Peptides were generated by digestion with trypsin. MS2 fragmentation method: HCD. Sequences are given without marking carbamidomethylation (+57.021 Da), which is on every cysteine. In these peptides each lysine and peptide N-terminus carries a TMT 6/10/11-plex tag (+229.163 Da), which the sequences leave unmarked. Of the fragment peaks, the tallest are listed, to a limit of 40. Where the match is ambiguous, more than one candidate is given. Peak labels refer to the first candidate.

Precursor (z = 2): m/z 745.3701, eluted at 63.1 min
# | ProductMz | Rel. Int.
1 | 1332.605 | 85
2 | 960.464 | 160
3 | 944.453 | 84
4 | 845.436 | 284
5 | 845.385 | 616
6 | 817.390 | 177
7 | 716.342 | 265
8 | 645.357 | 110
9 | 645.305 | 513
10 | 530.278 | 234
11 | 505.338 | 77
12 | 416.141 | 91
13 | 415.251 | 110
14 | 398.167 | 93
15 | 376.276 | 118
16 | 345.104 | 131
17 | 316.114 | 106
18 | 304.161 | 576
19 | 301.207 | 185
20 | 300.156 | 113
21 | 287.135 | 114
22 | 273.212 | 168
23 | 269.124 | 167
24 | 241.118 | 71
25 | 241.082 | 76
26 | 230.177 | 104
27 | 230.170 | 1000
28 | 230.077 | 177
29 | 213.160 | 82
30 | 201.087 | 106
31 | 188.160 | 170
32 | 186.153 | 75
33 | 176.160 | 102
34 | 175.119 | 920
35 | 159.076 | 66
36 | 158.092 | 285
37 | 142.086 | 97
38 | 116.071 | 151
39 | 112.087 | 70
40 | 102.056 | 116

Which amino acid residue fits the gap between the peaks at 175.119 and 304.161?
The gap equals 129.042 and corresponds to glutamate (E), which has a residue mass of 129.043.

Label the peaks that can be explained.
230.17: whole tag | 175.12: y1 | 845.39: b6 | 304.16: y2 | 645.31: b4 | 158.09: y1-NH3 | 845.44: y7 | 716.34: b5 | 530.28: b3 | 301.21: b1 | 817.39: a6 | 230.08: ND internal | 273.21: a1 | 960.46: y8 | 345.10: NDD internal | 102.06: Imm-E | 287.14: y2-NH3 | 300.16: AEV internal | 645.36: y5 | 415.25: b2 | 201.09: AE internal | 316.11: DAE internal | 416.14: NDDA internal | 944.45: b7 | 213.16: VL internal | 112.09: Imm-R-NH3

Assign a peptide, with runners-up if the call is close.
ANDDAEVLEER - secure